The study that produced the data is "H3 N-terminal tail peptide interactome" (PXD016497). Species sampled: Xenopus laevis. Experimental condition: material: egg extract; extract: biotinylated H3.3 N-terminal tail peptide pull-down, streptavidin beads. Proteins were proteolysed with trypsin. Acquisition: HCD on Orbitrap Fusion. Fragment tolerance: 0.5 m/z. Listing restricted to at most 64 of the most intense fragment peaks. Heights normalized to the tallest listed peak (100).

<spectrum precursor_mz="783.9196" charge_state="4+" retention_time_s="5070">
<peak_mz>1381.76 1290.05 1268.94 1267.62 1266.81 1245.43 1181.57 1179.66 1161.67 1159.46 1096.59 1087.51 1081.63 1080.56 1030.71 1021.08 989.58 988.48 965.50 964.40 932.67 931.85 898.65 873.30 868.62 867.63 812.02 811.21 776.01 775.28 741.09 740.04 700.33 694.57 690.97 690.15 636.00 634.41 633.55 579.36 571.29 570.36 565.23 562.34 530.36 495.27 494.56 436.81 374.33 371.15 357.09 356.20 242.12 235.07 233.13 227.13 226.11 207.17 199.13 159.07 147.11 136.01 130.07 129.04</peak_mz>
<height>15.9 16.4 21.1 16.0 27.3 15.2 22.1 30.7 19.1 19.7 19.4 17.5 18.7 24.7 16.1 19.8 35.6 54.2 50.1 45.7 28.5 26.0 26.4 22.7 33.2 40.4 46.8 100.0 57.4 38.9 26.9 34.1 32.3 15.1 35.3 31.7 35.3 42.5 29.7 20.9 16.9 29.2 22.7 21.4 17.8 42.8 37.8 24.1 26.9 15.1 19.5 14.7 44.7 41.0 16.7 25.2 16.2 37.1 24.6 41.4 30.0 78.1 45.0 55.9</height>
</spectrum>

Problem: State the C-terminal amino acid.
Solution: Lysine, written K.

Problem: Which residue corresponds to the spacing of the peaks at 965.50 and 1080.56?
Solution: For a gap of 115.06, the match is aspartate (D), with residue mass 115.03.

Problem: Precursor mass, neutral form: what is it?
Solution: Neutral mass: 3131.649 Da; formula: (m/z − 1.00728) × 4.

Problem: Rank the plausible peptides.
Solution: LQDGDNKAVDTLELAAVLSVDHQQVVGAVK
Reliability: secure, 99%
Alternative assignments: none

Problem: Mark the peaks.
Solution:
y1-H2O	129.04
y1	147.11
y3(2+)	159.07
b2	242.12
y4-H2O	356.20
b3	357.09
y4	374.33
b11(2+)	579.36
b12(2+)	636.00
y7	700.33
y14(2+)	740.04
y15(2+)	775.28
y16(2+)	811.21
y17(2+)	867.63
y18(2+)	931.85
y9	965.50
y19(2+)	988.48
y10	1080.56
y10 M+1	1081.63
y21-H2O(2+)	1087.51
y21(2+)	1096.59
y11-H2O	1161.67
y11	1179.66
y23(2+)	1181.57
y12	1266.81
y12 M+1	1267.62
b13-H2O	1381.76